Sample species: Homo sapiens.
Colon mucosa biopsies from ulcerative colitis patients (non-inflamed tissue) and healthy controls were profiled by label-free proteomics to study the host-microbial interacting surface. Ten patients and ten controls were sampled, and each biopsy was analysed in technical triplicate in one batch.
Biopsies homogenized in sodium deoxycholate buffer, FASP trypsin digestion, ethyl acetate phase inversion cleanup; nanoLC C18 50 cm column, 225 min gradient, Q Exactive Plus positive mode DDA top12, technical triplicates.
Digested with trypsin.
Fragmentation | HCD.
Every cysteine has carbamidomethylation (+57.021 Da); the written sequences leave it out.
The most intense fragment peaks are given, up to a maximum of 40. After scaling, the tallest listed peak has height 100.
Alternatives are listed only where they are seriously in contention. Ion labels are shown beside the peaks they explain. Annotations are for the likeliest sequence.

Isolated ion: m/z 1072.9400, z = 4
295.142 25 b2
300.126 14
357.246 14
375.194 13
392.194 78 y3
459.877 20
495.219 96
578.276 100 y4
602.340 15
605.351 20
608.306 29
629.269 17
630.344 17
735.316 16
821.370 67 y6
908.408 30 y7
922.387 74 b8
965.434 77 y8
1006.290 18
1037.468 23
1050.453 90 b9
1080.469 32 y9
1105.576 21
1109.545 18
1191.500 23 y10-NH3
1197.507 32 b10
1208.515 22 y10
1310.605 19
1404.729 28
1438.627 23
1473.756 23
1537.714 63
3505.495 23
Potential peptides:
1. FFTSHNGMQFSTWDNDNDKFEGNCAEQDGSGWWMNK as its M+1 isotope, 0.80
Measured neutral mass: 4287.731 Da (M+1 peak)